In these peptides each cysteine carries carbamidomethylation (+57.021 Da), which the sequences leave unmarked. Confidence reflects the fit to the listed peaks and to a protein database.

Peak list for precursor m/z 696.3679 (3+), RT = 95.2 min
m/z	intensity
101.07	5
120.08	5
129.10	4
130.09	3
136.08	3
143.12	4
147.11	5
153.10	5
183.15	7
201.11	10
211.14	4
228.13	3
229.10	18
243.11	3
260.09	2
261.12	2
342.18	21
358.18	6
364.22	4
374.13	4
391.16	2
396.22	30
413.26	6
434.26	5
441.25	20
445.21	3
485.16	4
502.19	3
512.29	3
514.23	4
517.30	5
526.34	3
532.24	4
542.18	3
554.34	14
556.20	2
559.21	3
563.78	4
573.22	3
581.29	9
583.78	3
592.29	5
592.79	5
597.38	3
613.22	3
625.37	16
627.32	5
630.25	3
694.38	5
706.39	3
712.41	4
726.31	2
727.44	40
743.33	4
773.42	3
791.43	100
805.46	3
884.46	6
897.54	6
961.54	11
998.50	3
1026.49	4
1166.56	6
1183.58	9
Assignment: PMLVLASGDNQGIPIM(ox)SSIK [confident, 99%]
Mods: oxidation on M16; Monoisotopic mass: 2086.0802 Da; Bond coverage: 15 of 19; Protein match: Phosphatidylcholine-sterol acyltransferase (LCAT, P04180); Observed mass: 2086.082 Da
Identified fragments: 101.07 is imm Q, 129.10 is y1-H2O, 130.09 is y1-NH3, 147.11 is y1, 183.15 is internal-IP-CO, 201.11 is a2, 211.14 is internal-IP, 229.10 is b2, 243.11 is internal-NQ, 260.09 is internal-SGD, 342.18 is b3, 358.18 is internal-PIM(ox), 364.22 is y7-CH4SO^2+, 374.13 is internal-SGDN, 396.22 is y7^2+, 413.26 is a4, 434.26 is y4, 441.25 is b4, 445.21 is internal-PIM(ox)S, 517.30 is y5-CH4SO, 526.34 is a5, 532.24 is internal-PIM(ox)SS, 554.34 is b5, 581.29 is y5, 597.38 is a6, 625.37 is b6, 694.38 is y6, 712.41 is b7, 727.44 is y7-CH4SO, 773.42 is y7-H2O, 791.43 is y7, 884.46 is b9, 897.54 is y9-CH4SO, 961.54 is y9, 998.50 is b10, 1166.56 is b12-NH3, 1183.58 is b12

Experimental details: The material is from Homo sapiens. Peptides were generated by digestion with trypsin. MS/MS fragmentation: HCD.